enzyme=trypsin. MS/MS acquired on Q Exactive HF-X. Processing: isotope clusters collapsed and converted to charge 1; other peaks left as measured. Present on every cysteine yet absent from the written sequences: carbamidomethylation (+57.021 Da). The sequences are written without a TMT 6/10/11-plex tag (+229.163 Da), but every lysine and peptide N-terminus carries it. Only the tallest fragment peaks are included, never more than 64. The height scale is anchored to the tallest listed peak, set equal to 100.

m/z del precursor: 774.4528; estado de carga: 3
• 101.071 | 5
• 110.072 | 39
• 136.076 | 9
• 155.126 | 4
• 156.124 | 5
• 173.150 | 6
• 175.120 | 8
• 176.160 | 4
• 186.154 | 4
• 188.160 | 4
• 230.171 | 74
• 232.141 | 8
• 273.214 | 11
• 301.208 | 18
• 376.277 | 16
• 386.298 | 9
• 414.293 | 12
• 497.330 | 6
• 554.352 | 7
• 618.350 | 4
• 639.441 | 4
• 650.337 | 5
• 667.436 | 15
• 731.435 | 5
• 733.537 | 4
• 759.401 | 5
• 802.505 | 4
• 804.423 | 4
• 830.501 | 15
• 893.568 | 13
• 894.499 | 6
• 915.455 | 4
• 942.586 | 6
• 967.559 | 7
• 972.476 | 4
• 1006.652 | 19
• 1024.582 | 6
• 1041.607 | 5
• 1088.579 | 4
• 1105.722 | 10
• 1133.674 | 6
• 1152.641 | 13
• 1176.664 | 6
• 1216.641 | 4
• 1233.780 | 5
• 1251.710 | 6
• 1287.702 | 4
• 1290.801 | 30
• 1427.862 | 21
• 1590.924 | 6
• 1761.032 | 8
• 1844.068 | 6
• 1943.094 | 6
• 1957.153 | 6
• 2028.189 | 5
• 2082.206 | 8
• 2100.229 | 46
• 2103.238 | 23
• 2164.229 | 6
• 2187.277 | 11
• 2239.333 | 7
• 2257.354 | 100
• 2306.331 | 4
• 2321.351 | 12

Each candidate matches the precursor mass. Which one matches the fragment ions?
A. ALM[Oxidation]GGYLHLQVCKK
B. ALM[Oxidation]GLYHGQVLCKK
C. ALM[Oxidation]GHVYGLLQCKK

B - ALM[Oxidation]GLYHGQVLCKK. Count of matched b and y ions: 9 for A, 17 for B and 7 for C.

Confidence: confident, 99%
Peak labels: y1 = 376.28, y2 = 733.54, y3 = 893.57, y4 = 1006.65, y5 = 1105.72, y6 = 1233.78, y7 = 1290.80, y8 = 1427.86, y9 = 1590.92, y11 = 1761.03, b1 = 301.21, b2 = 414.29, b4 = 618.35, b5 = 731.44, b6 = 894.50, b8 = 1088.58, b9 = 1216.64, y12-CH4SO = 1844.07, y13-CH4SO = 1957.15, b3-CH4SO = 497.33, b4-CH4SO = 554.35, b5-CH4SO = 667.44, b6-CH4SO = 830.50, b7-CH4SO = 967.56, b8-CH4SO = 1024.58, b9-CH4SO = 1152.64, b10-CH4SO = 1251.71, a1 = 273.21, a2 = 386.30, precursor = 2321.35, immonium Q = 101.07, immonium H = 110.07, immonium Y = 136.08, cleaved tag = 230.17